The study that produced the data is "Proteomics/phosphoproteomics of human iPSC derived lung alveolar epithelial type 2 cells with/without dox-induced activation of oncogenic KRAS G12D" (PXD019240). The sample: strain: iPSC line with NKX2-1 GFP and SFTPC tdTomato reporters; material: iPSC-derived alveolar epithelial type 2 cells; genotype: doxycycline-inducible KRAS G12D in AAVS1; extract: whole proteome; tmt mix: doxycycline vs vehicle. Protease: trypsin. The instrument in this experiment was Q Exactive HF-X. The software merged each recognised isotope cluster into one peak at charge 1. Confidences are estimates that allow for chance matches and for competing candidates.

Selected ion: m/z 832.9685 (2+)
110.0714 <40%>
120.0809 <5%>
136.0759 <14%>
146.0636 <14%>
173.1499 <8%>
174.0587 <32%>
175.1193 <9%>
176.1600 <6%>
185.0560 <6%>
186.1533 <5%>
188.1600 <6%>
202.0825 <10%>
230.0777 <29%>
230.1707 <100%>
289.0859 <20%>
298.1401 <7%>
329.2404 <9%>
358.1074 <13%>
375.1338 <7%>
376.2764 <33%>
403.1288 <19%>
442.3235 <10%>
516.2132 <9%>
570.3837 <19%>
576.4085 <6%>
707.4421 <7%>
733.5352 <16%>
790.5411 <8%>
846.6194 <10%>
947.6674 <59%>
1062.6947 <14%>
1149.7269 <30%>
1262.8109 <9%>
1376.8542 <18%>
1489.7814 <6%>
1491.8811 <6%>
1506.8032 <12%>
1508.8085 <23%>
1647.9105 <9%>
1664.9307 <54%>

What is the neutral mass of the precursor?
By the relation M = (m/z − 1.00728) × 2, M is 1663.922 Da.

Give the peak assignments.
tag ion (230.1707), y4 (947.6674), precursor (1664.9307), y1 (376.2764), b1 (174.0587), y6 (1149.7269), DN internal (230.0777), b2 (289.0859), b3 (403.1288), y8 (1376.8542), y2 (733.5352), y5 (1062.6947), a1 (146.0636), y3 (846.6194), DN-CO internal (202.0825), b4 (516.2132), y7 (1262.8109), a3 (375.1338), y9 (1491.8811)

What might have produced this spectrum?
[Acetyl]-MDNLSDTLK[TMT6plex]K[TMT6plex]
How sure: 99%